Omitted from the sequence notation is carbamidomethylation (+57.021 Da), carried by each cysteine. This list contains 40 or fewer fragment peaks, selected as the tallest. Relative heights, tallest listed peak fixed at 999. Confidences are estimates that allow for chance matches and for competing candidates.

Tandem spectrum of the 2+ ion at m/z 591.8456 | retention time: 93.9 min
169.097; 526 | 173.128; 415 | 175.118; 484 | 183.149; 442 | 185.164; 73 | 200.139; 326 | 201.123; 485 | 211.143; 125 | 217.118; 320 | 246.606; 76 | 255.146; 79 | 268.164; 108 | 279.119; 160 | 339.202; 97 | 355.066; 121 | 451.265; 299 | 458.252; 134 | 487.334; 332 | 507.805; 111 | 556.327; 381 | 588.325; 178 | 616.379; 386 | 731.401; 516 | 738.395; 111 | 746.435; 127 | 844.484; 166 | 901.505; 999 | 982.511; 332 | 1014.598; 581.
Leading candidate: APLGLDEAIKR - very strong, 99%
Monoisotopic mass: 1181.6768 Da
Precursor mass error: -0.1 ppm
Share of listed intensity explained: 65%
Bonds covered: 8 of 10
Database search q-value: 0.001
Precursor neutral mass: 1181.677 Da
Ion assignments: 901.505 = y8, 1014.598 = y9, 169.097 = b2, 731.401 = y6, 175.118 = y1, 183.149 = PL-CO internal, 616.379 = y5, 556.327 = y10²⁺, 487.334 = y4, 451.265 = y8²⁺, 844.484 = y7, 211.143 = PL internal, 507.805 = y9²⁺, 268.164 = PLG internal, 339.202 = b4

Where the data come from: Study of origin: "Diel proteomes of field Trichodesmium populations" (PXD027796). Field populations of the nitrogen-fixing cyanobacterium Trichodesmium were sampled over a diel cycle in the subtropical Atlantic to follow day-night oscillations of the proteome. Colonies were collected in biological triplicate at several time points, and the study asks how photosynthesis and nitrogen fixation can occur together during the day. The peptides come from proteins digested with trypsin. Tandem mass spectra were obtained on Q Exactive HF.